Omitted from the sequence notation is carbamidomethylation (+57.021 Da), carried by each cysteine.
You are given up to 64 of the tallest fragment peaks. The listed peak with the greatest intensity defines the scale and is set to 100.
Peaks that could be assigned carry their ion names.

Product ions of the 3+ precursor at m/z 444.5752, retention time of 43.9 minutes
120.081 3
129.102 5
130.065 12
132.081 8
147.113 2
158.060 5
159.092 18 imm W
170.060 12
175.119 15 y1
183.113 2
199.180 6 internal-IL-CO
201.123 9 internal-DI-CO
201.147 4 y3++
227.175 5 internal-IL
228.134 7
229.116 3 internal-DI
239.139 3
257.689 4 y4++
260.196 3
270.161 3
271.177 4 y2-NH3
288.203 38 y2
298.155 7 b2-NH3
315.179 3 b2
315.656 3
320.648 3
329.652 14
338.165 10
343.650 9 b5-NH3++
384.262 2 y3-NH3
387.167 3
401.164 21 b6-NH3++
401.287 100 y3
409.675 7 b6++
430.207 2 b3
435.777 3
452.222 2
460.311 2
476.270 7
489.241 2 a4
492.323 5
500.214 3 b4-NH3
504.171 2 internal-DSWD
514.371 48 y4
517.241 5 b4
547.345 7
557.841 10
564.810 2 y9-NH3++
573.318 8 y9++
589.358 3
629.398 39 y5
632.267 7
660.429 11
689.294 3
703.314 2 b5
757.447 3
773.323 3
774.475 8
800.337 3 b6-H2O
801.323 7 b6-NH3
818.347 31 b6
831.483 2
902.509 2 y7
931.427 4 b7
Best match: WKDSWDILIR
Match confidence: 0.99
Theoretical neutral mass: 1330.7034 Da
Mass error: +0.3 ppm
Share of listed intensity explained: 71%
Neutral mass: 1330.704 Da
Order taken from the database: none

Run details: Sample conditions: run type: standard. Frag. method: HCD. The sample consists of synthetic peptides.